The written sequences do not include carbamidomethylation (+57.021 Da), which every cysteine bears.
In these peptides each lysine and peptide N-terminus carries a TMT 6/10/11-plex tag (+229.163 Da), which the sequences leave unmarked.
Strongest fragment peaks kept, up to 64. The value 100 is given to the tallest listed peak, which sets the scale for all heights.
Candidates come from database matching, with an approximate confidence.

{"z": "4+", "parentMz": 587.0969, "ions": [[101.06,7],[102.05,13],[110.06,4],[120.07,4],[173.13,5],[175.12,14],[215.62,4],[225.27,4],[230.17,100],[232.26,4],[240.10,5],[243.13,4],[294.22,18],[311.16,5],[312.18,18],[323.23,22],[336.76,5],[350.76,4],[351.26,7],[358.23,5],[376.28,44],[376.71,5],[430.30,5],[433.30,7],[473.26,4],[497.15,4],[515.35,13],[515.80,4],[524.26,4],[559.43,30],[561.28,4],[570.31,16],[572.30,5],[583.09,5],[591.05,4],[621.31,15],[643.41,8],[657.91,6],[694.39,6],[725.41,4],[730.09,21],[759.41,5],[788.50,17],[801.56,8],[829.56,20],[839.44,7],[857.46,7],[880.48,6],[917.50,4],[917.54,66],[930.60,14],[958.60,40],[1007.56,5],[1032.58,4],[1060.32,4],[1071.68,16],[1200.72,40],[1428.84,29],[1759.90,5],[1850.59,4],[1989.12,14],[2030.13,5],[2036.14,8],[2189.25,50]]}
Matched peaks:
230.17,tag ion
243.13,int LE
294.22,b1++
350.76,b2++
376.28,y1+
515.35,y2-NH3+
559.43,a1+
643.41,y3-NH3+
694.39,y9++
788.50,y4+
801.56,a3+
829.56,b3+
917.54,y5+
930.60,a4+
958.60,b4+
1032.58,y6+
1071.68,b5+
1200.72,b6+
1428.84,b8+
Hits:
#1 KLEELELDEQQRK	high, 99%
Elemental formula: C94[13C]12H180N23[15N]3O32
Precursor mass error: +0.6 ppm
Matched intensity: 57%
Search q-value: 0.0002
Source protein: Dual specificity mitogen-activated protein kinase kinase 1 (MAP2K1, Q02750)
Protein positions: 36-48
Protein's organism: Homo sapiens
Neutral mass: 2344.358 Da
Order taken from the database: Q10-R12

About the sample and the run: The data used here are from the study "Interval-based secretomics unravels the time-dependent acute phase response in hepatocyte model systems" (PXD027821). In terms of species, the sample is from Homo sapiens. Sample details: material: secretome (cell culture supernatant). Cleaved with trypsin. Measured on Q Exactive.